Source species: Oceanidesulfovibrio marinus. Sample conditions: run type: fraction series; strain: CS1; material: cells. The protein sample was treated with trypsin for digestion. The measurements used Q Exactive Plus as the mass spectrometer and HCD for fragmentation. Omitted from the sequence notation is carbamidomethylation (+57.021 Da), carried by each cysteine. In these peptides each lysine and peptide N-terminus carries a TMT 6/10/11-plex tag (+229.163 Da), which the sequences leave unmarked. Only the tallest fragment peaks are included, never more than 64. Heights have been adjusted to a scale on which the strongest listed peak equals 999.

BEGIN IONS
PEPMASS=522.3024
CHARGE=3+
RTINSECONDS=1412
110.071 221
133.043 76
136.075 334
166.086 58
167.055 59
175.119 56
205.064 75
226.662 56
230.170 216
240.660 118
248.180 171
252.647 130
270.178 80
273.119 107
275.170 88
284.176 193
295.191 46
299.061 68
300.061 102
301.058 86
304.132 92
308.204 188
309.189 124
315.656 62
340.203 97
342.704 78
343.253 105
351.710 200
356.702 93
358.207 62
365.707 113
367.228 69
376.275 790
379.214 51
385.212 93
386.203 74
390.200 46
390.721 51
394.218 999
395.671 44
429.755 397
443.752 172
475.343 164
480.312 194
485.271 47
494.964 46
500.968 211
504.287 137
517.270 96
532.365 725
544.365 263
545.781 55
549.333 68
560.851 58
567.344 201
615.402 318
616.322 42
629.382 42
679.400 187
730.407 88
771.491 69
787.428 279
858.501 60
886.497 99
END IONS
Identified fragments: y1 +K = 376.275 | y2 +V = 475.343 | y3 +G = 532.365 | y4 +M(ox) = 679.400 | y4++ = 340.203 | b1 +L = 343.253 | b2 +H = 480.312 | b2++ = 240.660 | b3 +S = 567.344 | b3++ = 284.176 | b4 +Y = 730.407 | b4++ = 365.707 | b5 +G = 787.428 | b5++ = 394.218 | b6 +V = 886.497 | b6++ = 443.752 | b7++ +M(ox) = 517.270 | b8++ +G = 545.781 | y4-CH4SO = 615.402 | y4-CH4SO++ = 308.204 | y6-CH4SO = 771.491 | b3-H2O = 549.333 | b3-H2O++ = 275.170 | b4-H2O++ = 356.702 | b5-H2O++ = 385.212 | a6 = 858.501 | precursor-CH4SO+++ = 500.968 | int. M(ox)G = 205.064 | int. GVM(ox) = 304.132 | imm H = 110.071 | imm Y = 136.075 | tag ion = 230.170
Sequence: LHSYGVM(ox)GVK, probability 0.99
Modified residues: oxidation on M7
Formula: C65[13C]8H119N15[15N]2O18S
Theoretical neutral mass: 1563.8849 Da
Intensity explained: 69%
Backbone bonds with an ion: 9 of 9
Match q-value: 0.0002
Source protein: Gamma-glutamyl phosphate reductase (proA, A0ABX6NCR7)
Residues: 396-405
Neutral mass: 1563.885 Da